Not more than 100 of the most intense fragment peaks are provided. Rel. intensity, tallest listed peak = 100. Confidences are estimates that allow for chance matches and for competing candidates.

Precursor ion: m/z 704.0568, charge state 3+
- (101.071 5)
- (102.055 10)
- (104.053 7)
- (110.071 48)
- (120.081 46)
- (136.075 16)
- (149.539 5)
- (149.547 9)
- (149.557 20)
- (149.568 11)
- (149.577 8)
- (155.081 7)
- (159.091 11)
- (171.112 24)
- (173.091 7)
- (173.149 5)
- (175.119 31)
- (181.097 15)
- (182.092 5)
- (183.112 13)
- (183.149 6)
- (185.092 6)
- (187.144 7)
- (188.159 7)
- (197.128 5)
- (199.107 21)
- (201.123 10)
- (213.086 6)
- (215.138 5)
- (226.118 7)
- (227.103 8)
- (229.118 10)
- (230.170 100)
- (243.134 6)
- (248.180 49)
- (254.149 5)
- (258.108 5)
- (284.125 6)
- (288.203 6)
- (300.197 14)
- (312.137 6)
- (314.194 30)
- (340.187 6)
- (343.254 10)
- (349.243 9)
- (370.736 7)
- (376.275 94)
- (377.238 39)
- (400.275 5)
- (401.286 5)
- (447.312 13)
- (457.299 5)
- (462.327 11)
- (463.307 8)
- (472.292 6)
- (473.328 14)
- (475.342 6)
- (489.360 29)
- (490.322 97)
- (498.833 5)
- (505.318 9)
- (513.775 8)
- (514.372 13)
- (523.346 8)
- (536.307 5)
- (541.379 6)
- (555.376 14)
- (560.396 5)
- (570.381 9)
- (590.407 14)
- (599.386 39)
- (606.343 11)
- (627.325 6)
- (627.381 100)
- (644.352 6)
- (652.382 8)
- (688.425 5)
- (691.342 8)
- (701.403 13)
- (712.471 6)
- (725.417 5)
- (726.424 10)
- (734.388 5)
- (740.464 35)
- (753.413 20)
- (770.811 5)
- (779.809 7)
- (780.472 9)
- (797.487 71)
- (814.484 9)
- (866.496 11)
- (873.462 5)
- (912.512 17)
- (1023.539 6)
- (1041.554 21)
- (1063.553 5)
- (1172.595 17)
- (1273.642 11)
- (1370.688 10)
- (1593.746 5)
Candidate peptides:
1) [+229.1629]-FLHIPTMEN[+0.9840]GPELILR (firm)
Formula: C94[13C]4H157N22[15N]O26S
Mass error: -0.5 ppm
Explained intensity: 57%
Bonds covered: 14 of 15
Species: Sus scrofa
Neutral mass: 2109.149 Da
Order not fixed by the main ion series: P11-E12
Fragment annotation: 102.055 (Imm-E) | 104.053 (Imm-M) | 110.071 (Imm-H) | 120.081 (Imm-F) | 155.081 (internal GP) | 171.112 (internal PT-CO) | 175.119 (y1) | 181.097 (internal PT-H2O) | 199.107 (internal PT) | 215.138 (internal EL-CO) | 227.103 (internal PE) | 230.170 (whole tag) | 243.134 (internal EL) | 284.125 (internal GPE) | 288.203 (y2) | 314.194 (b3^2) | 340.187 (internal PEL) | 349.243 (a1) | 370.736 (b4^2) | 377.238 (b1) | 401.286 (y3) | 462.327 (a2) | 490.322 (b2) | 514.372 (y4) | 599.386 (a3) | 627.381 (b3) | 712.471 (a4) | 740.464 (b4) | 797.487 (y7) | 912.512 (y8) | 1023.539 (y9-H2O) | 1041.554 (y9) | 1172.595 (y10) | 1273.642 (y11) | 1370.688 (b10)

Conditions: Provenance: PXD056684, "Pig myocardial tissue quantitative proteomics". Derived from Sus scrofa domesticus. The sample: strain: Large White; material: myocardial tissue. The protease here was trypsin. Instrument: Orbitrap Fusion; fragmentation: HCD.